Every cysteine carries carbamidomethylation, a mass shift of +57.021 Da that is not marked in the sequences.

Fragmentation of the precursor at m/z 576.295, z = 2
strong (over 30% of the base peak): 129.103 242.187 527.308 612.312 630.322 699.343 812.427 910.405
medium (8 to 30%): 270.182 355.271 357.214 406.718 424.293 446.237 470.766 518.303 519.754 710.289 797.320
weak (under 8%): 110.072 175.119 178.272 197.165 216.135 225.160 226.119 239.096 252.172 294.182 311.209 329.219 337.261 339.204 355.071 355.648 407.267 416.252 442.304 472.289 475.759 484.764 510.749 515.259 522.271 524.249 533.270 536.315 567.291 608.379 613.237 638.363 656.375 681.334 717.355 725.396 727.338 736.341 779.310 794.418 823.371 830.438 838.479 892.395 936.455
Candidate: LKLSPS[Phospho]PSSR - 85%; LKLS[Phospho]PSPSSR - 10%
Too few site-determining ions to place the modification firmly.
Mods: phosphorylation on S6; Cleavages seen: 7 of 9; Neutral mass: 1150.575 Da; Order not shown by the fragments: P7-S9
Identified fragments (top candidate):
| m/z | ion |
|---|---|
| 175.119 | y(1) +R |
| 446.237 | y(4) +PSS |
| 613.237 | y(5) +S[Phospho] |
| 710.289 | y(6) +P |
| 355.648 | y(6)^2+ |
| 797.320 | y(7) +S |
| 910.405 | y(8) +L |
| 519.754 | y(9)^2+ +K |
| 242.187 | b(2) +LK |
| 355.271 | b(3) +L |
| 442.304 | b(4) +S |
| 270.182 | b(5)^2+ +P |
| 515.259 | y(5)-98 |
| 612.312 | y(6)-98 |
| 699.343 | y(7)-98 |
| 779.310 | y(7)-18 |
| 812.427 | y(8)-98 |
| 892.395 | y(8)-18 |
| 406.718 | y(8)-98^2+ |
| 470.766 | y(9)-98^2+ |
| 510.749 | y(9)-18^2+ |
| 225.160 | b(2)-17 |
| 337.261 | b(3)-18 |
| 424.293 | b(4)-18 |
| 608.379 | b(6)-98 |
| 527.308 | parent-98^2+ |
| 567.291 | parent-18^2+ |
| 311.209 | int(KLS-18) |
| 329.219 | int(KLS) |

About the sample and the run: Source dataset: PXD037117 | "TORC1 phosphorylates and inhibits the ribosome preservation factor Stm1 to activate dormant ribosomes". Species listed for the study: Saccharomyces cerevisiae and Homo sapiens. Sample conditions: extract: phosphopeptides (Fe(III)-IMAC enrichment). For these measurements the instrument was Orbitrap Fusion Lumos.